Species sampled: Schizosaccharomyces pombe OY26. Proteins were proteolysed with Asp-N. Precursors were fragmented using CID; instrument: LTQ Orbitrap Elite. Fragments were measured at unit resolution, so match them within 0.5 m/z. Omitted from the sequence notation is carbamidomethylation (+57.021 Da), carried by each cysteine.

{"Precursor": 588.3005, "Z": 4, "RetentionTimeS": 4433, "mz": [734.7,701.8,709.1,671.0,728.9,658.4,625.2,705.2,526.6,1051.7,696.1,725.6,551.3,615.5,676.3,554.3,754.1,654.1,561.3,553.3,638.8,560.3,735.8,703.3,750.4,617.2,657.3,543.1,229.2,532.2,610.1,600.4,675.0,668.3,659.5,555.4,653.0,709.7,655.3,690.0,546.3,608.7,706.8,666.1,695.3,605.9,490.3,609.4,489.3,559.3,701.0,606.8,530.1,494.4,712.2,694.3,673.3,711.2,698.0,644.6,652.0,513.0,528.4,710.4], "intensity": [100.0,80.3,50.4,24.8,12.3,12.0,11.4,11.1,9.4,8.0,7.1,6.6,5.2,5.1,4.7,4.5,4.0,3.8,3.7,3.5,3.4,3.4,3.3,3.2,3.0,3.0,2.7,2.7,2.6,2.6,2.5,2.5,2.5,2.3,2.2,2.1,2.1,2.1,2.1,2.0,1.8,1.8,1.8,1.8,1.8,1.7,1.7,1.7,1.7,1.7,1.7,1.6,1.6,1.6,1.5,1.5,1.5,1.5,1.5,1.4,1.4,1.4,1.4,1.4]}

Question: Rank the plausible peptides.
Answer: DKTVSGLIKARANNNNFEEVM (prob. 0.95)

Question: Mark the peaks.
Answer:
m/z 654.1: y5
m/z 655.3: y5 13C
m/z 658.4: b18^3
m/z 701.8: b19^3
m/z 705.2: y12^2
m/z 734.7: b14^2 or b20^3
m/z 750.4: y6-18
m/z 1051.7: b19^2

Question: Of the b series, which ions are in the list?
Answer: b18 and b19.